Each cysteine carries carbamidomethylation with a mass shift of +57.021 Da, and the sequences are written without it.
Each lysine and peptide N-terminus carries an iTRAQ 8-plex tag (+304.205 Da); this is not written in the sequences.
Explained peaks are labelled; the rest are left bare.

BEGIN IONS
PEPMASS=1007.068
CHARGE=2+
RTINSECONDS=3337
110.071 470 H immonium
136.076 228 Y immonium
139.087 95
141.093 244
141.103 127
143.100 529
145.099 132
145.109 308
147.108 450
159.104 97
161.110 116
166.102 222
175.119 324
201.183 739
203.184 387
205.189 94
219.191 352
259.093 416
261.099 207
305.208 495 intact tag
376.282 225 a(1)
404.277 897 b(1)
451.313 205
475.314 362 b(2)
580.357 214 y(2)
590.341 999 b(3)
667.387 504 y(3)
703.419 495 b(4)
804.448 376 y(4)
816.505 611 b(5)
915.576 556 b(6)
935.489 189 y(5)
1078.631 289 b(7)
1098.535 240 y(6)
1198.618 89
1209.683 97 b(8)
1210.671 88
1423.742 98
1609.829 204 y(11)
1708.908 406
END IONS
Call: VADLLVYMHSKE
Certainty: very strong
Modifications: only the fixed ones; Formula: C77[13C]14H149N21[15N]2O25S; Calculated monoisotopic mass: 2012.1226 Da; From protein: glyceraldehyde-3-phosphate dehydrogenase (phosphorylating) (Q8AY85); Location: 193-204; Species: Ctenopharyngodon idella; Precursor neutral mass: 2012.121 Da; Order taken from the database: K11-E12

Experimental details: Proteolysis: trypsin. Instrument | Q Exactive.